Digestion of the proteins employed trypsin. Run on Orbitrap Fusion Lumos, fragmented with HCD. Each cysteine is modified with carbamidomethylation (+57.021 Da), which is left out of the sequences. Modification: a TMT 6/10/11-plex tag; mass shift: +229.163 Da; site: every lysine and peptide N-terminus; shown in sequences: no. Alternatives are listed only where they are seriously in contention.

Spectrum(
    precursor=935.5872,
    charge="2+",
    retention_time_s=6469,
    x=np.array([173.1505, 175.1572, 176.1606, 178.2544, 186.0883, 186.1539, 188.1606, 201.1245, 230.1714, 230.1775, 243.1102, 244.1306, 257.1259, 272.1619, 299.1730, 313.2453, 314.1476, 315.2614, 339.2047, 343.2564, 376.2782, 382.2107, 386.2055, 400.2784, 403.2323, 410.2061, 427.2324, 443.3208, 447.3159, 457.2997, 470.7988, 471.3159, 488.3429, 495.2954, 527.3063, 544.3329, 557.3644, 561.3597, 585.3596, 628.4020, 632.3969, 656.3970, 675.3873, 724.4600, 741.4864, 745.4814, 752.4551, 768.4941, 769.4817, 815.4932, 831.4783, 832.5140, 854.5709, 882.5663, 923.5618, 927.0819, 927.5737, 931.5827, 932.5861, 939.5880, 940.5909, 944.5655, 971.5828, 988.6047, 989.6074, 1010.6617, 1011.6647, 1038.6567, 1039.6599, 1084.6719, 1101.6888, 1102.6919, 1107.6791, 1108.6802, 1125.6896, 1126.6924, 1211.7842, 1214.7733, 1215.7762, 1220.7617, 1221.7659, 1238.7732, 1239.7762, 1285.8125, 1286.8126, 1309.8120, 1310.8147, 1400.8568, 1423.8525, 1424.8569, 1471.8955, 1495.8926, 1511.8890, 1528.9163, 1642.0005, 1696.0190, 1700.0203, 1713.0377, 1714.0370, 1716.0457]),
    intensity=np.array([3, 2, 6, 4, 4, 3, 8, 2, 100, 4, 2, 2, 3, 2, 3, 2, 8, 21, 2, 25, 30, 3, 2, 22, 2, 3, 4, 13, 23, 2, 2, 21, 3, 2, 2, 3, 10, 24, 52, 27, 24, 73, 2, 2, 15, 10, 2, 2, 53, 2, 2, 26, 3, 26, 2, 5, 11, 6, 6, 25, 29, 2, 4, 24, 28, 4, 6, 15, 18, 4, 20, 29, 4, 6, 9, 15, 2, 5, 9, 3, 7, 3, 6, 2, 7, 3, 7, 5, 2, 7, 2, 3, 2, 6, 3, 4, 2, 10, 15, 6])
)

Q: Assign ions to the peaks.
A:
376.2782	y1
447.3159	y2
561.3597	y3
632.3969	y4
745.4814	y5
832.5140	y6
931.5827	y7
988.6047	y8
1101.6888	y9
1214.7733	y10
1285.8125	y11
343.2564	b1
400.2784	b2
471.3159	b3
585.3596	b4
656.3970	b5
769.4817	b6
882.5663	b7
939.5880	b8
1038.6567	b9
1125.6896	b10
1238.7732	b11
1309.8120	b12
1423.8525	b13
544.3329	y3-NH3
815.4932	y6-NH3
971.5828	y8-NH3
1084.6719	y9-NH3
752.4551	b6-NH3
1107.6791	b10-H2O
1220.7617	b11-H2O
315.2614	a1
443.3208	a3
557.3644	a4
628.4020	a5
741.4864	a6
854.5709	a7
1010.6617	a9
186.0883	internal AN
201.1245	internal SL
243.1102	internal GAN
244.1306	internal GVS
257.1259	internal ANA
272.1619	internal SLA
299.1730	internal NAI
314.1476	internal GANA
386.2055	internal SLAN
230.1714	whole tag
932.5861	y7 13C
940.5909	b8 13C
989.6074	y8 13C
1039.6599	b9 13C

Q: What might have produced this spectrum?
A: LGANAILGVSLANAK
Posterior probability: 0.99

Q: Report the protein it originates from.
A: Enolase 2 (eno2, Q24MW5), residues 106 to 120.